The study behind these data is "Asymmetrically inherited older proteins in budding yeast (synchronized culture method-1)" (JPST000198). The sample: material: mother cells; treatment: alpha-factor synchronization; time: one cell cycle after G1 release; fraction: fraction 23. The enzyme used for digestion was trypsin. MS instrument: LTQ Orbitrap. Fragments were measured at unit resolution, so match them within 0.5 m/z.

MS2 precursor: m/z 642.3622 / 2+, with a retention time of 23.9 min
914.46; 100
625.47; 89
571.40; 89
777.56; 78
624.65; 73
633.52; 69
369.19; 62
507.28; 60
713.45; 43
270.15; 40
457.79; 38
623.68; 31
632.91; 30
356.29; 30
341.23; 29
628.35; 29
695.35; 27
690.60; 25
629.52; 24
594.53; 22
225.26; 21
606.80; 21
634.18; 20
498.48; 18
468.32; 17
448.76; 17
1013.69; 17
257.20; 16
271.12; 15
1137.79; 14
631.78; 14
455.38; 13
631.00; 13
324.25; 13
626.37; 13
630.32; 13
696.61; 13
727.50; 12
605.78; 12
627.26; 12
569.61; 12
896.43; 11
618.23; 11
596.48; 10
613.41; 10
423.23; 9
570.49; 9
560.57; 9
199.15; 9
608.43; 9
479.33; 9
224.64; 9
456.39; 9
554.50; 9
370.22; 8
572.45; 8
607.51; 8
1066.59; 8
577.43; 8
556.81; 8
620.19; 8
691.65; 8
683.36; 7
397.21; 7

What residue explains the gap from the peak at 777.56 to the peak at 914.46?
The gap amounts to 136.90; the matching residue is histidine (H) at residue mass 137.06.

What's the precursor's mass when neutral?
A neutral mass of 1282.710 Da follows from (m/z − 1.00728) × 2.

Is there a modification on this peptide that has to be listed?
Yes. Mods: a heavy SILAC label on K12.

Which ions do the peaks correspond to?
- 690.60: y6
- 777.56: y7
- 914.46: y8
- 457.79: y8^2
- 1013.69: y9
- 556.81: y10^2
- 507.28: b5
- 594.53: b6
- 479.33: a5
- 633.52: precursor-H2O^2
- 691.65: y6 M+1

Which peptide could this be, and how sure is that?
GNVVHSLPQQAK[Label:13C(6)] (high, 99%)

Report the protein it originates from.
Eukaryotic translation initiation factor 2A (YGR054W, P53235), residues 324 to 335.

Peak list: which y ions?
y6, y7, y8, y9 and y10.